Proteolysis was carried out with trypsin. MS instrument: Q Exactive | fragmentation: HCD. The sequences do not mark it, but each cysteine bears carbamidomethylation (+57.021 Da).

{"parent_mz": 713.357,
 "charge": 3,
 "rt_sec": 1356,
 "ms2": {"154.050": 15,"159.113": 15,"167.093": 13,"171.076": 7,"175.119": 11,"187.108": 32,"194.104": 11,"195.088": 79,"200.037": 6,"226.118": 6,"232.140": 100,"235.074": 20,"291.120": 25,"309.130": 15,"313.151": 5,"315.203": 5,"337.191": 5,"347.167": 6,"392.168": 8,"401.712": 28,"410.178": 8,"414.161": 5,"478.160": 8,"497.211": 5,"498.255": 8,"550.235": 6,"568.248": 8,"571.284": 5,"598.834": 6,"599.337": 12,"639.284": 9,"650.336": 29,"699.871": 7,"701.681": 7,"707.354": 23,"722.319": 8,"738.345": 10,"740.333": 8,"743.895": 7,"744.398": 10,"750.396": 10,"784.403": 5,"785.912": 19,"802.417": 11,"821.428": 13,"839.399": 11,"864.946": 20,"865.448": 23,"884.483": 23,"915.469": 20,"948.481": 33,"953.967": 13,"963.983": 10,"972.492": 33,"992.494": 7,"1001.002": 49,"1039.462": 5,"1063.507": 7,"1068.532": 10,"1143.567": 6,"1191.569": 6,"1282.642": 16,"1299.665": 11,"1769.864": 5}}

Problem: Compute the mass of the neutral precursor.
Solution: Subtract 1.00728 from the m/z and multiply the result by 3: 2137.049 Da.

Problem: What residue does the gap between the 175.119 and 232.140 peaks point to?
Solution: Gap: 57.021 | Match: glycine (G) | Residue mass: 57.021

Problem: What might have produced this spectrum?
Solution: {"HGNTSAATVPTALDEAVRDGR": "high"}

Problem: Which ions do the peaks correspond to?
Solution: 175.119 [y1], 232.140 [y2], 347.167 [y3], 337.191 [y6^2], 802.417 [y7], 401.712 [y7^2], 1299.665 [y12], 650.336 [y12^2], 699.871 [y13^2], 750.396 [y14^2], 785.912 [y15^2], 821.428 [y16^2], 864.946 [y17^2], 915.469 [y18^2], 972.492 [y19^2], 1001.002 [y20^2], 195.088 [b2], 309.130 [b3], 410.178 [b4], 497.211 [b5], 568.248 [b6], 639.284 [b7], 740.333 [b8], 839.399 [b9], 953.967 [b19^2], 784.403 [y7-H2O], 1282.642 [y12-NH3], 963.983 [y19-NH3^2], 992.494 [y20-NH3^2], 291.120 [b3-H2O], 392.168 [b4-H2O], 550.235 [b6-H2O], 722.319 [b8-H2O], 167.093 [a2], 707.354 [precursor-H2O^3], 498.255 [internal-PTALD], 865.448 [y17^2+i]
Probable co-eluting peptide: SM[Oxidation]QDPISDM[Oxidation]LTR (2+), giving 235.074 [b2], 478.160 [b4], 738.345 [y6], 948.481 [y8], 1063.507 [y9], 1191.569 [y10]